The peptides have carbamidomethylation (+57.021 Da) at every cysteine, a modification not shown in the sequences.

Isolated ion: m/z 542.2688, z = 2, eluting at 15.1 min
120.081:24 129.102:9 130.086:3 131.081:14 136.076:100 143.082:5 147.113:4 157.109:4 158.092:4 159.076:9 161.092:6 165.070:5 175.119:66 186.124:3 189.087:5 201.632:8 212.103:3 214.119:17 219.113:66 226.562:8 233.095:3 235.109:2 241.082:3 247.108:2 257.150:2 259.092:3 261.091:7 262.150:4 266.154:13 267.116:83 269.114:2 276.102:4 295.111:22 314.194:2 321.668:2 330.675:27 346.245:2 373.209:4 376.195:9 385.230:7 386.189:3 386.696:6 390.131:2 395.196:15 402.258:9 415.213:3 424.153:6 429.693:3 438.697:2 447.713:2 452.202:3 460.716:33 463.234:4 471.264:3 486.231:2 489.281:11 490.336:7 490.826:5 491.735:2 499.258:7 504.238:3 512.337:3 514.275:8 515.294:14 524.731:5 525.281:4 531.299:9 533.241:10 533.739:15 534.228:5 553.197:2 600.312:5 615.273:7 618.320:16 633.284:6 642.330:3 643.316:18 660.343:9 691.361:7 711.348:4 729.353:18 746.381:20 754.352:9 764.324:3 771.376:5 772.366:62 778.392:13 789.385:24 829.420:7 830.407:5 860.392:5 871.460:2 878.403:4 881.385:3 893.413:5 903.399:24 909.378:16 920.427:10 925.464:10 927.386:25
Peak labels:
  147.113 y1
  346.245 y3
  691.361 y6
  778.392 y7
  925.464 y8
  463.234 y8^2+
  159.076 b2
  129.102 y1-18
  130.086 y1-17
  131.081 a2
  120.081 F immonium
Rank 1: SAFSSEEAKK, low
Precursor neutral mass: 1082.523 Da

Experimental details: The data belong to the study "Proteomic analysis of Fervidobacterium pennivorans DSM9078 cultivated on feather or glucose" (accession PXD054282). Biological source: Fervidobacterium pennivorans DSM 9078. Sample details: strain: DSM 9078; genome: CP003260. Peptides were generated by digestion with trypsin. MS instrument: Orbitrap Exploris 480.